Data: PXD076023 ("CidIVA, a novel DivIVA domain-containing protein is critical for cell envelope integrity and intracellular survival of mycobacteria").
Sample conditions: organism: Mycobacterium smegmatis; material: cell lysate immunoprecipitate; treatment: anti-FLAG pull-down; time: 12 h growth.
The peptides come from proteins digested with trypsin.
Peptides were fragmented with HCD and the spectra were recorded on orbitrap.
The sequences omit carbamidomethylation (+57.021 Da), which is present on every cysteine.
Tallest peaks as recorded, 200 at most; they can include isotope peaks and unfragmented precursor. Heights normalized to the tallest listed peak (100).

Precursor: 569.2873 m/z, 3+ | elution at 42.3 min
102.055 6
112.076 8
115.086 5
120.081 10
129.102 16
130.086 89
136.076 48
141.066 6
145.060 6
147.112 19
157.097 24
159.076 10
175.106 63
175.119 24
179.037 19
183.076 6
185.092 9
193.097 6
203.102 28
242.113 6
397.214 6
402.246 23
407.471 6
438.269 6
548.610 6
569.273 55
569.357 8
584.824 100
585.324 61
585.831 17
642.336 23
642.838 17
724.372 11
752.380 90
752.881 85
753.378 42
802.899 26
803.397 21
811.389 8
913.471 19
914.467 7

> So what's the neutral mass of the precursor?
It comes to 1704.840 Da, via (m/z − 1.00728) × 3.

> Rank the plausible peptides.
{"TTGYDVRPEVADQVR": 0.99}

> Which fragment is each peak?
175.12 y1 | 402.25 y3 | 913.47 y8 | 584.82 y10++ | 642.34 y11++ | 752.38 y13++ | 802.90 y14++ | 203.10 b2 | 185.09 b2-H2O | 242.11 b3-H2O | 175.11 a2 | 141.07 internal TG-H2O | 159.08 internal TG | 102.06 imm. E | 136.08 imm. Y | 585.32 y10++ 13C | 585.83 y10++ 13C2 | 642.84 y11++ 13C | 752.88 y13++ 13C | 753.38 y13++ 13C2 | 803.40 y14++ 13C | 914.47 y8 13C

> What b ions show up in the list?
b2.